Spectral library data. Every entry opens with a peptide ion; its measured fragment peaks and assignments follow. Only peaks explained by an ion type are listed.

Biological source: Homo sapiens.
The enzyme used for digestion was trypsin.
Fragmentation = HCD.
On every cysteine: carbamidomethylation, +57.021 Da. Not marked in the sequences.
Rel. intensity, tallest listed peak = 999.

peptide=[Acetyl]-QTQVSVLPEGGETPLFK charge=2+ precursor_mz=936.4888
129.101 42 y(1)-18, 143.081 61 a(1), 254.113 114 b(2)-18, 272.123 73 b(2), 294.182 55 y(2),
382.169 112 b(3)-18, 383.154 82 b(3)-17, 400.181 199 b(3), 481.238 73 b(4)-18, 482.224 54 b(4)-17,
499.249 156 b(4), 504.316 254 y(4), 537.776 52 y(10)^2+, 568.271 135 b(5)-18, 571.238 91 int(PEGGET),
586.281 48 b(5), 605.365 54 y(5), 667.337 113 b(6)-18, 848.446 83 y(8), 1074.542 999 y(10),
1187.626 348 y(11), 1286.689 129 y(12), 1373.727 431 y(13), 1472.794 133 y(14)
Chance of being right: 0.99

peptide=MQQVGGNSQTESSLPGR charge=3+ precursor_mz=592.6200
175.120 171 y(1), 200.140 56 int(QV-28), 203.103 44 int(TE-28), 228.135 40 int(QV), 231.099 93 int(TE),
232.142 49 y(2), 243.080 94 b(2)-17, 257.126 43 int(QQ), 260.108 480 b(2), 312.168 201 y(3)-17,
316.126 51 int(GGNS), 329.195 999 y(3), 371.139 39 b(3)-17, 388.166 403 b(3), 442.278 224 y(4),
487.238 242 b(4), 522.260 40 y(10)-18^2+, 529.312 361 y(5), 544.256 58 b(5), 616.345 939 y(6),
727.376 102 y(7)-18, 745.386 461 y(7), 828.421 59 y(8)-18, 846.433 594 y(8), 930.409 37 b(9)
Chance of being right: 0.99